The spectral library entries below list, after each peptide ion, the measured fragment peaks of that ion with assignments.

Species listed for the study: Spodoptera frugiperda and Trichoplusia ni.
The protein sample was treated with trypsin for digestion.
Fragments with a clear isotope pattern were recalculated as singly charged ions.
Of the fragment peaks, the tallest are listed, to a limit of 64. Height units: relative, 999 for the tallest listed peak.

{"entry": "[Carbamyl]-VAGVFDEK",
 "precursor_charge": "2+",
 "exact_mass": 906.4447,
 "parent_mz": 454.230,
 "masses": [120.081, 120.214, 128.897, 129.103, 129.111, 130.086, 133.506, 134.282, 136.075, 143.082, 143.118, 147.113, 150.716, 157.096, 171.113, 178.233, 183.150, 214.118, 215.830, 228.135, 240.133, 241.184, 258.146, 263.103, 271.140, 276.156, 285.134, 293.571, 391.181, 392.146, 538.251, 694.341, 765.379],
 "heights": [88, 25, 31, 274, 29, 54, 29, 35, 176, 523, 139, 80, 35, 55, 77, 205, 71, 153, 36, 180, 64, 41, 208, 66, 60, 354, 40, 40, 236, 53, 654, 713, 999],
 "ann": ["imm(F)", "", "", "y1-18", "", "y1-17", "", "", "", "b1", "", "y1", "", "GV internal", "", "", "", "b2", "", "AGV internal", "", "", "y2-18", "FD internal", "b3", "y2", "", "", "y3", "FDE internal", "y4", "y6", "y7"]}
P(correct): 85%

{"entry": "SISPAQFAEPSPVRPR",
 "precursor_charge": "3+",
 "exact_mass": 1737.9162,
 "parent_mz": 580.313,
 "masses": [128.107, 141.102, 157.097, 169.097, 173.129, 185.092, 200.103, 201.124, 238.119, 256.131, 272.172, 288.156, 297.156, 357.067, 384.188, 444.225, 516.259, 624.393, 633.346, 644.297, 731.332, 791.453, 808.480, 937.524, 991.526, 1008.559, 1138.591, 1155.628, 1265.676, 1266.664, 1283.688, 1319.686, 1354.723, 1433.759, 1451.777, 1508.807, 1520.785, 1538.809],
 "heights": [10, 20, 25, 25, 297, 39, 12, 111, 16, 26, 16, 36, 47, 22, 26, 10, 12, 11, 17, 14, 17, 64, 250, 42, 14, 145, 19, 318, 26, 77, 273, 23, 350, 33, 766, 26, 59, 999],
 "ann": ["", "PA-28 internal", "SP-28 internal", "PA internal", "a2", "SP internal", "AQ internal", "b2", "SPA-18 internal", "SPA internal", "y2", "b3", "PAQ internal", "", "SPAQ internal", "PAQF internal", "", "y5", "y11-18(2+)", "", "", "y7-17", "y7", "y8", "y9-17", "y9", "y10-17", "y10", "y11-18", "y11-17", "y11", "", "y12", "y13-18", "y13", "", "y14-18", "y14"]}
P(correct): 99%